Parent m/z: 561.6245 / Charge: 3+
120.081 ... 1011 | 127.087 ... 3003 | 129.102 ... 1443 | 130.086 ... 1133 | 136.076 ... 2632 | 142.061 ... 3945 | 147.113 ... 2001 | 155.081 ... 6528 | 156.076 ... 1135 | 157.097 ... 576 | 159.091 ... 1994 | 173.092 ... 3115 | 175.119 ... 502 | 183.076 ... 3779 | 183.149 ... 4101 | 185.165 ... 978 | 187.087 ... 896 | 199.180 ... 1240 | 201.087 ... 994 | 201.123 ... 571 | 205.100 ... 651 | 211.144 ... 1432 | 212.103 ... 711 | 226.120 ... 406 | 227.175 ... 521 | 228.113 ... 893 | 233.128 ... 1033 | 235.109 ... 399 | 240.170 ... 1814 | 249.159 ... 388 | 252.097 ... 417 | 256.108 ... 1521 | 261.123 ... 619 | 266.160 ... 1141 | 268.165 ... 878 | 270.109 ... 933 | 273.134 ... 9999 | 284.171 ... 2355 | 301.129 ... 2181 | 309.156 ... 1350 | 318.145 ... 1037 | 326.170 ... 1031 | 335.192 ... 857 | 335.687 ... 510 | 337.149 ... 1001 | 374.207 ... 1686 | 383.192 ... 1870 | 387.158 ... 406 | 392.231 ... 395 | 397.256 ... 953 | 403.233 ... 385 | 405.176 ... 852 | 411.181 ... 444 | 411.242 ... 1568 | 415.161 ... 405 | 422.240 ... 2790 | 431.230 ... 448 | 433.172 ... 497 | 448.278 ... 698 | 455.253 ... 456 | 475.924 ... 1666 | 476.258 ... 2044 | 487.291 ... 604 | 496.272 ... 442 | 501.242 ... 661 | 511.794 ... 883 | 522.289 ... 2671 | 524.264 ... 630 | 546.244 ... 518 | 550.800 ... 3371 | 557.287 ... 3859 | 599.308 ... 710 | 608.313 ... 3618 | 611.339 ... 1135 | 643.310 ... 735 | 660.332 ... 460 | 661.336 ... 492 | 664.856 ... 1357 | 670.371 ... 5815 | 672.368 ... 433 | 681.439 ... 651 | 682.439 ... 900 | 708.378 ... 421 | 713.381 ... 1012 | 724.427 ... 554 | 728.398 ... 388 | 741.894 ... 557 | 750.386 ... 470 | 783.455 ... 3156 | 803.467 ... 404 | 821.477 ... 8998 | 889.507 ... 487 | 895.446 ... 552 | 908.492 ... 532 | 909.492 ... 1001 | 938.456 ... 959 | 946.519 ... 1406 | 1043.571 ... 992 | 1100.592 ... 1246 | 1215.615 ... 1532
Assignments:
147.113  y1 +K
284.171  y2 +H
397.256  y3 +L
557.287  y4 +C[Carbamidomethyl]
670.371  y5 +L
335.687  y5^2+
783.455  y6 +L
392.231  y6^2+
946.519  y7 +Y
1043.571  y8 +P
522.289  y8^2+
1100.592  y9 +G
550.800  y9^2+
1215.615  y10 +D
608.313  y10^2+
664.856  y11^2+ +I
713.381  y12^2+ +P
475.924  y12^3+
741.894  y13^2+ +G
201.087  b2 +EA
129.102  y1-18
130.086  y1-17
266.160  y2-18
599.308  y10-18^2+
183.076  b2-18
337.149  b4-18
173.092  a2
226.120  internal AGP
268.165  internal GPI
270.109  internal DGP
318.145  internal GPY
326.170  internal PID
374.207  internal PYL
383.192  internal GPID
411.181  internal C[Carbamidomethyl]LH
431.230  internal GPYL
433.172  internal DGPY
487.291  internal PYLL
524.264  internal LC[Carbamidomethyl]LH
643.310  internal PIDGPY
136.076  imm. Y
476.258  y12^3+ M+1
What it could be: {"EAGPIDGPYLLC[Carbamidomethyl]LHK": "99%"}
Formula: C76H119N19O22S; Calculated mass: 1681.8498 Da; Matched intensity: 46%; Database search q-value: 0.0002; From protein: Uncharacterized protein (PSYICH_LOCUS10083, A0A9P0D2S6); Residues: 66-80; Residues whose order the peaks leave open: E1-A2

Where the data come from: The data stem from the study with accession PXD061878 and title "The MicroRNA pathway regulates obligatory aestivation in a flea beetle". Sample organism: Psylliodes chrysocephalus. Experimental condition: material: whole body, adult females (pool of 4). Protease: trypsin. MS/MS on Q Exactive, fragmentation by HCD.